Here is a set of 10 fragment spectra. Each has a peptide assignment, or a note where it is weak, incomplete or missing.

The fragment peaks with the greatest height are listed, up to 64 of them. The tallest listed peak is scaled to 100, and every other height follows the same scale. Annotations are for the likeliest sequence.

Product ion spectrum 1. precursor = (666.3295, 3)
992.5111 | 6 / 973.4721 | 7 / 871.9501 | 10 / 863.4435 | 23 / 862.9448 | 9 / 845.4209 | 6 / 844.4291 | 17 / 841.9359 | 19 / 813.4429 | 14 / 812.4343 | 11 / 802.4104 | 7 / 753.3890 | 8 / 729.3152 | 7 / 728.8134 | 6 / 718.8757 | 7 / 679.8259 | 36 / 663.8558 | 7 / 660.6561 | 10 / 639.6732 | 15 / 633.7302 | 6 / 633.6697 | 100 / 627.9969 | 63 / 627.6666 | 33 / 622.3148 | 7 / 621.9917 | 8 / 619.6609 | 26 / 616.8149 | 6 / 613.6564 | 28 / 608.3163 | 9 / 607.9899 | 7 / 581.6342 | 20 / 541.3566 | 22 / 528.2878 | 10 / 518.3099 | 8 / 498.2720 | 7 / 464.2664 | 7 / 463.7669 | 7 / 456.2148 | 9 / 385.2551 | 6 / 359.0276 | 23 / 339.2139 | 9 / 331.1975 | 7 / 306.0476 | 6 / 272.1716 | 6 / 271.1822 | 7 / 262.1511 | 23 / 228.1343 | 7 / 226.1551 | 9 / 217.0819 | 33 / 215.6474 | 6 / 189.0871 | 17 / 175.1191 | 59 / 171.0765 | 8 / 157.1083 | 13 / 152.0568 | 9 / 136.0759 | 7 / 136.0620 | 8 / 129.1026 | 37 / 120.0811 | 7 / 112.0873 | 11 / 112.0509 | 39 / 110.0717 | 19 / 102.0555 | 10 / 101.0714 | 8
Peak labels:
175.1191  y1+
541.3566  y4+
271.1822  y4++
463.7669  y7++
528.2878  y8++
728.8134  b11++
157.1083  y1-H2O+
871.9501  y14-H3PO4++
339.2139  b3-H3PO4+
844.4291  b7-H3PO4+
973.4721  b8-H3PO4+
622.3148  b10-H3PO4++
679.8259  b11-H3PO4++
862.9448  b14-H3PO4++
633.6697  p-H3PO4+++
660.6561  p-NH3+++
101.0714  imm Q
102.0555  imm E
112.0873  imm R-NH3
136.0759  imm Y
464.2664  y7++ M+1
729.3152  b11++ M+1
845.4209  b7-H3PO4+ M+1
Likeliest peptide: RIS(ph)YVQDENRDPIRR (99%)
Backbone bonds with an ion: 4 of 14 | Protein's organism: Homo sapiens | Residues whose order the peaks leave open: R1-D7, N9-D11, P12-R14

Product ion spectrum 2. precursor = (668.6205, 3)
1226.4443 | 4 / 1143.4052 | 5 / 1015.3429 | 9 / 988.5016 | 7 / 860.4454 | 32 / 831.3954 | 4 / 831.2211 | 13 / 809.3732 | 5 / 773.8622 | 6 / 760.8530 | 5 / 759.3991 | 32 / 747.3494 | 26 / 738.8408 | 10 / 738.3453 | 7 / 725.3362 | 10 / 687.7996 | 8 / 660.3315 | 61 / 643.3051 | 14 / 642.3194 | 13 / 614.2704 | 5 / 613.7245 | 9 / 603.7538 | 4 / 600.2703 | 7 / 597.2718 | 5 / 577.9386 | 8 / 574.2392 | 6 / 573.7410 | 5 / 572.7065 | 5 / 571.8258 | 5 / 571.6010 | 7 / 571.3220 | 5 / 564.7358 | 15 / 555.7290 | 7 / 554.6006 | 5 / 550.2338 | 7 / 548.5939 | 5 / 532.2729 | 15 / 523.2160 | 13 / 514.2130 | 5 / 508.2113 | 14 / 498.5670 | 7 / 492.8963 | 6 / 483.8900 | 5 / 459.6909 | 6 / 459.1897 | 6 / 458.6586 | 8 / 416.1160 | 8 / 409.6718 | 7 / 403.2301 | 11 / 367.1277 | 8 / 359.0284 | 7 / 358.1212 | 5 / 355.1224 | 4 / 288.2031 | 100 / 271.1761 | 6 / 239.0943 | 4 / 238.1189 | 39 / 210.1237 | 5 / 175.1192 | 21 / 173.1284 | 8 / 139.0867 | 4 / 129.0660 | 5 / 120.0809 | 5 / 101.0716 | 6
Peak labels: none
Likeliest peptide: none found

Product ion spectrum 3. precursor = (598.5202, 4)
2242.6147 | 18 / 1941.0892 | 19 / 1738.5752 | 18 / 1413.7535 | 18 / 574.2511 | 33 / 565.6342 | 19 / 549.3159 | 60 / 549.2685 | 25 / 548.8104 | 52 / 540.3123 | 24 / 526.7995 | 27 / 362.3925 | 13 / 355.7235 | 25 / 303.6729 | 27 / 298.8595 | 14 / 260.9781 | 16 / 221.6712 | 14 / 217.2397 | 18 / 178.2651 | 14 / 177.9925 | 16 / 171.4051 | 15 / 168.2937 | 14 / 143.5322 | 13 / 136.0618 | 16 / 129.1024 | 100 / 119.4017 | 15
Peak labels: none
Likeliest peptide: not identified

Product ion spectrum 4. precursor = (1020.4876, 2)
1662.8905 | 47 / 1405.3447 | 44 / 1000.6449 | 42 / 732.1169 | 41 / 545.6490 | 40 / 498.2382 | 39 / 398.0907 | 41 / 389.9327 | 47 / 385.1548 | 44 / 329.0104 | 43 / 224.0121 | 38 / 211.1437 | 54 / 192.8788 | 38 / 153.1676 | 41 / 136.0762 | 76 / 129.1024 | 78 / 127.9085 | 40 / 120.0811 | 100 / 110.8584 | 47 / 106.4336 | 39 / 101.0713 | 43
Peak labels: none
Likeliest peptide: unassigned

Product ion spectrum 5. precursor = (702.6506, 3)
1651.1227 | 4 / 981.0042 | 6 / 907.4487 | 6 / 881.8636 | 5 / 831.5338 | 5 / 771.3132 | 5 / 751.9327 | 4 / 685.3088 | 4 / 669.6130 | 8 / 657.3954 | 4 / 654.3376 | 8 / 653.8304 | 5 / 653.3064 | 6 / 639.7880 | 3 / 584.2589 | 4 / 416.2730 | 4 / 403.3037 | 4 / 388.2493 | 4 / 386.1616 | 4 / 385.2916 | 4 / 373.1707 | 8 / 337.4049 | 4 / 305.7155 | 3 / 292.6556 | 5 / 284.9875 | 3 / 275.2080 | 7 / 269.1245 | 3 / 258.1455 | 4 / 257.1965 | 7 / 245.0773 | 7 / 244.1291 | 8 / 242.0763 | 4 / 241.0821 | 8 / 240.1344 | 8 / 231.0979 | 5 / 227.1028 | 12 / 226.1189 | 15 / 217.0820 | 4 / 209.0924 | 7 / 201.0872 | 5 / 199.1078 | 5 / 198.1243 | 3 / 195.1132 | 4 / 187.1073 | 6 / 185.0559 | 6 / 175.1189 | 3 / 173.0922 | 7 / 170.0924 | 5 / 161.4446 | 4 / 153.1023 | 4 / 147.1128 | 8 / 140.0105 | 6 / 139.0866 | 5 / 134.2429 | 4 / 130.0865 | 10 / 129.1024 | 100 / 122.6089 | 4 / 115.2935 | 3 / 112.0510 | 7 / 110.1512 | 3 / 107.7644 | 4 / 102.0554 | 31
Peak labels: none
Likeliest peptide: unknown

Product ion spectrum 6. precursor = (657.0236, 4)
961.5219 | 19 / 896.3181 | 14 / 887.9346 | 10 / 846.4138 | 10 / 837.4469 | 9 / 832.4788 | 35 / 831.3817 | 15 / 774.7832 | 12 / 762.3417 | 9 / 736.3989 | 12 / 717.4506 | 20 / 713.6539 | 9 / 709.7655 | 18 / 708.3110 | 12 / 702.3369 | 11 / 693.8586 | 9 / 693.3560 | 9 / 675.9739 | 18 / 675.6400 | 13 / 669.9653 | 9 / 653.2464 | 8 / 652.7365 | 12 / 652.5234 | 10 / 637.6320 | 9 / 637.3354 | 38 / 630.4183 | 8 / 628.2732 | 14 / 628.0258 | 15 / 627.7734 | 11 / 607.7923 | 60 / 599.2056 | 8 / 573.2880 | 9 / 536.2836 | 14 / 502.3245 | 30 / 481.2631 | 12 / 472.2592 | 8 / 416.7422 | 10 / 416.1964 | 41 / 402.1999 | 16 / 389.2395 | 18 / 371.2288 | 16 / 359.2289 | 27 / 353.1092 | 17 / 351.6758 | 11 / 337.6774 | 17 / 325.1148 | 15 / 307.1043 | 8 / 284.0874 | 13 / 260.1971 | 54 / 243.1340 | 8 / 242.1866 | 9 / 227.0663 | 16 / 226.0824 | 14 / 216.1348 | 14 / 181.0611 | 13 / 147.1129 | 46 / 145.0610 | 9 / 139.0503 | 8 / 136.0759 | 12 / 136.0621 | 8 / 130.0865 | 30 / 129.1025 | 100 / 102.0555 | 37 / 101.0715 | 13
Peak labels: none
Likeliest peptide: unknown

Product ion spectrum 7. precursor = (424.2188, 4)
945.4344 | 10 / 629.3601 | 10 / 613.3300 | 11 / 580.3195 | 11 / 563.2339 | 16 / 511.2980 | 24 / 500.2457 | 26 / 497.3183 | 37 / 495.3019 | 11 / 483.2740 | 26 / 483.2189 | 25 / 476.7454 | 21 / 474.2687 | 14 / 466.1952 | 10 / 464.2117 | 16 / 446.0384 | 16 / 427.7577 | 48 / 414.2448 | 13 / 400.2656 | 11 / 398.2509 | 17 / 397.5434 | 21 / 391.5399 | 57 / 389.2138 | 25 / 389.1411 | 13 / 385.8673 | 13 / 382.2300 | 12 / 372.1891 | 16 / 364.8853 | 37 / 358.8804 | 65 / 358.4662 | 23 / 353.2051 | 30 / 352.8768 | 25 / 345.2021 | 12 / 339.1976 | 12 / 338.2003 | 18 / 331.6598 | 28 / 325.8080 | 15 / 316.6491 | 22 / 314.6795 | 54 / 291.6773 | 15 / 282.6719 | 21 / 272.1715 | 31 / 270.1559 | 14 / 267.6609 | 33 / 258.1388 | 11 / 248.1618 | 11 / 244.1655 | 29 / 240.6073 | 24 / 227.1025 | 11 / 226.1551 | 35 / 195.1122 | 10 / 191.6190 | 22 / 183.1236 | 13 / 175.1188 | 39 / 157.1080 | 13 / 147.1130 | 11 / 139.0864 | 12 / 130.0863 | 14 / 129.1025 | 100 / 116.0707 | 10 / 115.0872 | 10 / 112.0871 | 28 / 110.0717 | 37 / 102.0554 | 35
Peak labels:
147.1130  y1+
244.1655  y2+
476.7454  y8++
372.1891  b3+
500.2457  b4+
613.3300  b5+
129.1025  y1-H2O+
130.0863  y1-NH3+
226.1551  y2-H2O+
629.3601  y6-H3PO4+
427.7577  y8-H3PO4++
227.1025  b2-NH3+
483.2189  b4-NH3+
102.0554  imm E
Likeliest peptide: KDQQLEPKKSTS(ph)PK (65%) / KDQQLEPKKST(ph)SPK (20%) / KDQQLEPKKS(ph)TSPK (10%)
Positional isomers that this scan does not fully resolve.
Protein's organism: Homo sapiens

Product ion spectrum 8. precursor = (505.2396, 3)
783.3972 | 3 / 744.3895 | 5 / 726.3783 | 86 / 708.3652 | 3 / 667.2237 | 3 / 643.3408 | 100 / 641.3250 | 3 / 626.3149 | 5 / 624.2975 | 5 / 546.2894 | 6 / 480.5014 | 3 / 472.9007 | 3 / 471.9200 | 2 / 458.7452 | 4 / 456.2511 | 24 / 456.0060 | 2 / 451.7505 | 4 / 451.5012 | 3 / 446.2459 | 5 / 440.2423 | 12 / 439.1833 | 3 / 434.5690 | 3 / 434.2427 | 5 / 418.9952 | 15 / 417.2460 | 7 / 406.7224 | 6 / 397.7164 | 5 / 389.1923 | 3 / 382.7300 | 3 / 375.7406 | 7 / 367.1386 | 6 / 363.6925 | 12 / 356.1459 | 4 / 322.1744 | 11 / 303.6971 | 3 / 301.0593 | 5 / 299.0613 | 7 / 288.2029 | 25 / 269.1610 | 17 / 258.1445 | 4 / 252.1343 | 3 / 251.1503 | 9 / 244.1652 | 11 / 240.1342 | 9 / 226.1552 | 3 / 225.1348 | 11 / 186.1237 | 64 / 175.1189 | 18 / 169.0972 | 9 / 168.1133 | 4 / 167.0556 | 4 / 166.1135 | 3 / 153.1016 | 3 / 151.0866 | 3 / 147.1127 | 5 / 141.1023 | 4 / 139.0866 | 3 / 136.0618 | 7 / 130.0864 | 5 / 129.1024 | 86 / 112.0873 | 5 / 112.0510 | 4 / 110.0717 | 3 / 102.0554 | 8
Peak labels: none
Likeliest peptide: unknown

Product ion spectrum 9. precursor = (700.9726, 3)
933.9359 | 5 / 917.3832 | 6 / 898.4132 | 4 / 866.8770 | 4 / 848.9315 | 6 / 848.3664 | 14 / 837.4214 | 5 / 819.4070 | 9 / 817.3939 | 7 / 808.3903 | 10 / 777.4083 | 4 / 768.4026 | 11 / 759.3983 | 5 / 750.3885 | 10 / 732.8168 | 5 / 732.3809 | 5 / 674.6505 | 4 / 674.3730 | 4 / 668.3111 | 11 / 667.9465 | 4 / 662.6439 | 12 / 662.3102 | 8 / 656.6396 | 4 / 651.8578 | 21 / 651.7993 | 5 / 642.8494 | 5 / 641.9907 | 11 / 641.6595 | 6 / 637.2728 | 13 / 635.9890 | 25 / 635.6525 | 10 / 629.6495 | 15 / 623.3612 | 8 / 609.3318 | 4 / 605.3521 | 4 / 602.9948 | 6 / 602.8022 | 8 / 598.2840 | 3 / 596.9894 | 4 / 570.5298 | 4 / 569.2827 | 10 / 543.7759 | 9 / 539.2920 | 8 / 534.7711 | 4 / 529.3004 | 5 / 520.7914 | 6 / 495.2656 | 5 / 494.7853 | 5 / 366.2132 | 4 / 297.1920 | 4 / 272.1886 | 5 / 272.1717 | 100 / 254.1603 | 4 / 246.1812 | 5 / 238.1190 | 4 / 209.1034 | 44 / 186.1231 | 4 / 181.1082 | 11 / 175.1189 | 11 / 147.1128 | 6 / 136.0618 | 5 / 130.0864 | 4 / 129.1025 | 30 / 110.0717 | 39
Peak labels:
175.1189  y1+
272.1717  y2+
637.2728  y5+
848.3664  y7+
209.1034  b2+
495.2656  b5+
623.3612  b6+
543.7759  b10++
732.8168  b13++
254.1603  y2-H2O+
539.2920  y5-H3PO4+
750.3885  y7-H3PO4+
917.3832  y8-H3PO4+
605.3521  b6-H2O+
494.7853  b10-H3PO4++
534.7711  b10-H2O++
181.1082  a2+
668.3111  p-H3PO4+++
186.1231  internal GK
297.1920  internal PAK
110.0717  imm H
Likeliest peptide: HATGKKS(ph)PAKS(ph)PNPST(ph)PR (90%) / HATGKKS(ph)PAKS(ph)PNPS(ph)TPR (10%)
Positional isomers that this scan does not fully resolve.
Backbone bonds with an ion: 8 of 17 | Protein's organism: Homo sapiens | Residues whose order the peaks leave open: H1-A2, T3-K5, S7-K10, P12-N13, P14-T16

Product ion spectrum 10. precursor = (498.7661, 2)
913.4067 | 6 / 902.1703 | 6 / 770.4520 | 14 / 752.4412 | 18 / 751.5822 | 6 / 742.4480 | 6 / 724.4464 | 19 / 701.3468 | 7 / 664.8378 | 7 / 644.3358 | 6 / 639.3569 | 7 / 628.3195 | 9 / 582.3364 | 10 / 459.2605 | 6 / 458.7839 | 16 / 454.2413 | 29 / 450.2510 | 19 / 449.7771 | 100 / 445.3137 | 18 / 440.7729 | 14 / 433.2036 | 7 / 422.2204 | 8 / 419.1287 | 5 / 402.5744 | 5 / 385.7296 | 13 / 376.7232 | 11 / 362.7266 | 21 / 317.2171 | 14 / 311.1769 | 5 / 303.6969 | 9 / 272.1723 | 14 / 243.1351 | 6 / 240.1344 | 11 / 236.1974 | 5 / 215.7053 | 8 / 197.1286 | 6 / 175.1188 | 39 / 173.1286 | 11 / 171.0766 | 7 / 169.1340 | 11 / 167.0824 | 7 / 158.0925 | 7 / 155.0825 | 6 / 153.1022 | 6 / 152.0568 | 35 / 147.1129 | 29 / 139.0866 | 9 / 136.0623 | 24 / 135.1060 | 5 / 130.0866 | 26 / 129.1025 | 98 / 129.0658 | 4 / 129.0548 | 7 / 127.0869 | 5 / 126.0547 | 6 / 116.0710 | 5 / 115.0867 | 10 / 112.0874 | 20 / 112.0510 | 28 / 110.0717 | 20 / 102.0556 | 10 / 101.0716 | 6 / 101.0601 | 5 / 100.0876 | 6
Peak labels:
147.1129  y1+
317.2171  y3+
445.3137  y4+
129.1025  y1-H2O+
130.0866  y1-NH3+
742.4480  y7-H3PO4+
454.2413  b4-H3PO4+
582.3364  b5-H3PO4+
639.3569  b6-H3PO4+
752.4412  b7-H3PO4+
376.7232  b7-H3PO4++
449.7771  p-H3PO4++
112.0874  imm R-NH3
Likeliest peptide: RLS(ph)DKGLK (99%)
Backbone bonds with an ion: 3 of 7 | Protein's organism: Homo sapiens | Residues whose order the peaks leave open: R1-D4, G6-L7

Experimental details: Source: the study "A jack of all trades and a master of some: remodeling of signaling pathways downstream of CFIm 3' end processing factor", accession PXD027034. The biological material was derived from Homo sapiens. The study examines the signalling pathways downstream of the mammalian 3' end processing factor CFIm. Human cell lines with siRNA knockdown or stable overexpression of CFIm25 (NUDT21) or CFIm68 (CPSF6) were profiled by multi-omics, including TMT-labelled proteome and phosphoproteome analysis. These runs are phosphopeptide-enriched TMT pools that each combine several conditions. Run on Q Exactive HF.